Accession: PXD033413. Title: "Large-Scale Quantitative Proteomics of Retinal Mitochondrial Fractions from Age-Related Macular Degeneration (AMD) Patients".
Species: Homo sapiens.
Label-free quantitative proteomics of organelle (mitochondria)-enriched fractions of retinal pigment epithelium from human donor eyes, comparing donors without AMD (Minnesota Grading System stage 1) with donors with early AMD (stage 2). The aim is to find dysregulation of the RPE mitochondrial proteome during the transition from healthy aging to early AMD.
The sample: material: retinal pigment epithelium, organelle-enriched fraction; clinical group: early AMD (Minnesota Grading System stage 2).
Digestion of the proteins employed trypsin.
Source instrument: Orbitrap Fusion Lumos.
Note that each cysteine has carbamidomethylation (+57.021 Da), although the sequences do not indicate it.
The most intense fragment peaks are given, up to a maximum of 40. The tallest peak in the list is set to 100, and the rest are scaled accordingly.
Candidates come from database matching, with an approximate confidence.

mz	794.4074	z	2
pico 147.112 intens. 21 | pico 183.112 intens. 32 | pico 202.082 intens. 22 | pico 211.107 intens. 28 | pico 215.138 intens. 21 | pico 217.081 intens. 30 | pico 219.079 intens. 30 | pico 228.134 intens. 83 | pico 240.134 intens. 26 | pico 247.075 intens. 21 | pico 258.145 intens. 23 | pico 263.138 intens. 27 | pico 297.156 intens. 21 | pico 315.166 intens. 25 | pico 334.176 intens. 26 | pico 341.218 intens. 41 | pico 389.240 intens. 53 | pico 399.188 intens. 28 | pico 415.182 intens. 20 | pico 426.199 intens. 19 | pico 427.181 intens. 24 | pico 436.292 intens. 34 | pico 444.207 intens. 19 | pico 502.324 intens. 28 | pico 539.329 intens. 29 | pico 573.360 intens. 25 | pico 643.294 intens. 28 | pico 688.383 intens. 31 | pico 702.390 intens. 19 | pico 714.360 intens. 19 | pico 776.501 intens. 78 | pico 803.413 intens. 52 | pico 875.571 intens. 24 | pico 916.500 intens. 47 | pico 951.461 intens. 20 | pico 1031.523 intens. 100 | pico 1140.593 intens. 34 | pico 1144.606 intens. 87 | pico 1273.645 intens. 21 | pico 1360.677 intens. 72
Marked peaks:
147.112	y1
202.082	NS internal
211.107	b2-NH3
217.081	SE internal
228.134	b2
258.145	y2-H2O
297.156	b3-H2O
315.166	b3
389.240	y3
415.182	LDDA internal
426.199	b4-H2O
427.181	b4-NH3
444.207	b4
502.324	y4
573.360	y5
688.383	y6
803.413	y7
916.500	y8
1031.523	y9
1144.606	y10
1273.645	y11
1360.677	y12
Candidate sequences:
  LNSELDLDDAILEK (confident, 99%)
Mods: none
Molecular formula: C68H114N16O27
Precursor error: -2.3 ppm
Backbone bonds with an ion: 11 of 13
Taxon: Homo sapiens
Precursor neutral mass: 1586.800 Da
Probable second peptide in the scan: GSLLEDVVPPIKPPK, 2+, precursor 794.97. Ions: y3 341.218, b7 714.360, y7 776.501, y8 875.571